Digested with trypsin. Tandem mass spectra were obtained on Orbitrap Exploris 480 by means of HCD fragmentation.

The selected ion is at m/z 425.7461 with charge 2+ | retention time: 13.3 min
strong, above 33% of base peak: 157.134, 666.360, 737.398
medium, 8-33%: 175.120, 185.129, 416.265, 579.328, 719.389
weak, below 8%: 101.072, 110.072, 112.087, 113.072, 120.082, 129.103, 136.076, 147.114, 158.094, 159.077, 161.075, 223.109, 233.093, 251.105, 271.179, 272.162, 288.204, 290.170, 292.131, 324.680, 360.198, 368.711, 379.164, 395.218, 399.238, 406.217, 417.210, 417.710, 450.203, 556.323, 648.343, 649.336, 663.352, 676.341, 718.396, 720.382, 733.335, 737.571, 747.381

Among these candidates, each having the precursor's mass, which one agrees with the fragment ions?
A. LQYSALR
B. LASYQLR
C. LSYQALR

LASYQLR (B). A count of matched b and y ions gives 3 for A, 9 for B and 3 for C.

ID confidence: very strong
Annotation: 101.072 is immonium Q; 112.087 is immonium R-NH3; 136.076 is immonium Y; 157.134 is a2; 158.094 is y1-NH3; 159.077 is int AS; 175.120 is y1; 185.129 is b2; 223.109 is int SY-CO; 233.093 is int SY-H2O; 251.105 is int SY; 271.179 is y2-NH3; 272.162 is b3; 288.204 is y2; 290.170 is y4++; 292.131 is int YQ; 324.680 is y5-H2O++; 360.198 is y6-H2O++; 379.164 is int SYQ; 399.238 is y3-NH3; 416.265 is y3; 450.203 is int ASYQ; 579.328 is y4; 648.343 is y5-H2O; 649.336 is y5-NH3; 666.360 is y5; 719.389 is y6-H2O; 737.398 is y6